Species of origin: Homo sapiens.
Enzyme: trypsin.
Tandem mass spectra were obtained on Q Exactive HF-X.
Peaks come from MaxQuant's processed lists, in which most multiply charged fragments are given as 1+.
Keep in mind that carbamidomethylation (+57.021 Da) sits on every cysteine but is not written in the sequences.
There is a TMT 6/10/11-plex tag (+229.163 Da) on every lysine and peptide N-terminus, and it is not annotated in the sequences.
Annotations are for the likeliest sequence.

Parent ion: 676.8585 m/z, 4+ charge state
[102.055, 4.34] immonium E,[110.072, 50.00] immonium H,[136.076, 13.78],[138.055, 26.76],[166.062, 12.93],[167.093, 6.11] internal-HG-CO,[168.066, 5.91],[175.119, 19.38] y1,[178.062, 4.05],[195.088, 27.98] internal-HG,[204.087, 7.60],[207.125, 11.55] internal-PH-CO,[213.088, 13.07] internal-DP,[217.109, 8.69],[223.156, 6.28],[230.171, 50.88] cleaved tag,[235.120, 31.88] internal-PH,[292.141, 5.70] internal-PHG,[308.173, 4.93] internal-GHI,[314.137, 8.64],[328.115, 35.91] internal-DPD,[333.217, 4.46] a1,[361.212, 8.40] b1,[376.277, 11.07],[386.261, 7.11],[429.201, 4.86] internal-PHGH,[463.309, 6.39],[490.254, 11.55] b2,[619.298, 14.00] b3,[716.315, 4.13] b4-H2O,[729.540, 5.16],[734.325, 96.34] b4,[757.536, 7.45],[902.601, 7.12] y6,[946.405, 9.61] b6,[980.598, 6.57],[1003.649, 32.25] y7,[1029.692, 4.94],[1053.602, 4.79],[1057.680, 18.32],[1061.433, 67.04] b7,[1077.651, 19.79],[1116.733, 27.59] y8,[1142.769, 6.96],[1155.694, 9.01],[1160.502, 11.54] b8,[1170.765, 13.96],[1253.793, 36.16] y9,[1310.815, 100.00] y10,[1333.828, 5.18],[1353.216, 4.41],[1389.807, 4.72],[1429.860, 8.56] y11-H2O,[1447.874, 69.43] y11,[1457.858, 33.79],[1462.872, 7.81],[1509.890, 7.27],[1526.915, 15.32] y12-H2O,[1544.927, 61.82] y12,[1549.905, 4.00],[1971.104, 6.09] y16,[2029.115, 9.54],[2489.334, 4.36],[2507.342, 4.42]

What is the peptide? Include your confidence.
MEEDPDDVPHGHITSLAVKR
Probability correct: 99%

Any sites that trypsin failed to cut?
Uncut after K19; total 1.